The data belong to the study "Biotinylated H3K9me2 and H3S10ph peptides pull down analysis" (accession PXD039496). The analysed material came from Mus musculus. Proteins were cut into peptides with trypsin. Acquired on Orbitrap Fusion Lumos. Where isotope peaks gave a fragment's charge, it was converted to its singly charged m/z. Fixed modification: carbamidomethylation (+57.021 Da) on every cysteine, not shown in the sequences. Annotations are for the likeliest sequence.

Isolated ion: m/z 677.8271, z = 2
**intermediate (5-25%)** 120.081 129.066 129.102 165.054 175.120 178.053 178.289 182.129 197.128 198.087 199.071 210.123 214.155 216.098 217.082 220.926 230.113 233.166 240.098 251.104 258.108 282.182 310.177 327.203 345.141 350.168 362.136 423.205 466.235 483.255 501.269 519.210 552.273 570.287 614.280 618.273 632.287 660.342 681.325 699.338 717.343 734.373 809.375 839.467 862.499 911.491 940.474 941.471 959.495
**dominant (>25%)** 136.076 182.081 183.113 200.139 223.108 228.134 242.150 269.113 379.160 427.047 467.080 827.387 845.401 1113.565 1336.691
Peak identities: y1 +Y 182.081, y2 +S 269.113, b2 +QV 228.134, b3 +V 327.203, b5 +SS 501.269, b7 +SE 717.343, b8 +Q 845.401, y2-18 251.104, y3-18 379.160, b2-18 210.123, b3-17 310.177, b5-18 483.255, b6-18 570.287, b7-18 699.338, b8-18 827.387, b9-18 940.474, a2 200.139, QS-18 internal 198.087, SE-18 internal 199.071, QL-28 internal 214.155, QS internal 216.098, SE internal 217.082, EQ-28 internal 230.113, EQ-18 internal 240.098, QL internal 242.150, EQ internal 258.108, SEQ internal 345.141, Y immonium 136.076, b9-18 13C 941.471
Peptide: QVVSSSEQLQSY
How sure: 99%
Molecular formula: C57H91N15O23
Calculated monoisotopic mass: 1353.6412 Da
Neutral mass: 1353.640 Da
Termini: one end was not made by the enzyme
Residues whose order the peaks leave open: Q1-V2, S6-E7, L9-Q10